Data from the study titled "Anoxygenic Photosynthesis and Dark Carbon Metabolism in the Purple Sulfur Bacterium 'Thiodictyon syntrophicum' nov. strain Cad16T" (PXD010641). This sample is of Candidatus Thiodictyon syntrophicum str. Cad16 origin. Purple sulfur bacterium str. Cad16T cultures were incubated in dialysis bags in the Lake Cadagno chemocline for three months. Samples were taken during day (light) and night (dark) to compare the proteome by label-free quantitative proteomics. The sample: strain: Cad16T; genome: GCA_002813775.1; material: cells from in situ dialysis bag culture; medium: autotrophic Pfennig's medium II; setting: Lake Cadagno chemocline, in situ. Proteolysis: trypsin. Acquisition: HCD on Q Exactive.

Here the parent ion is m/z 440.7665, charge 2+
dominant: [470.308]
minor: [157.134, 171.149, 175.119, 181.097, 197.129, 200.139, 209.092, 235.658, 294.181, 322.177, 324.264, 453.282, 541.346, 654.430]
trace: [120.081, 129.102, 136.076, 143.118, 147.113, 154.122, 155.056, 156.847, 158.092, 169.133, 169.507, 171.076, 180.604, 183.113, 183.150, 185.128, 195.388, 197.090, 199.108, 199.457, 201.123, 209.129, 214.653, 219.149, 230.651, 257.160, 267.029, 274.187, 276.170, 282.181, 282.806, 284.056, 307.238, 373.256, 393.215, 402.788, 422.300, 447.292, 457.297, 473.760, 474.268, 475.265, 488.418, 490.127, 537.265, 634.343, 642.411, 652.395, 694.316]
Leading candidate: EPLAPVVR
Probability: 99%
Chemical formula: C40H69N11O11; Explained intensity: 62%; From protein: ABC transporter substrate-binding protein (THSYN_09255, A0A2K8UGQ1); Organism: Candidatus Thiodictyon; Precursor neutral mass: 879.518 Da; Stretches of unproven order: E1-P2
Fragment matches: 157.134: int. LA-CO | 158.092: y1-NH3+ | 169.133: int. PV-CO | 175.119: y1+ | 185.128: int. LA | 197.129: int. PV | 199.108: a2+ | 209.092: b2-H2O+ | 235.658: y4++ | 257.160: y2-NH3+ | 274.187: y2+ | 282.181: int. PLA | 322.177: b3-H2O+ | 373.256: y3+ | 393.215: b4-H2O+ | 453.282: y4-NH3+ | 470.308: y4+ | 541.346: y5+ | 654.430: y6+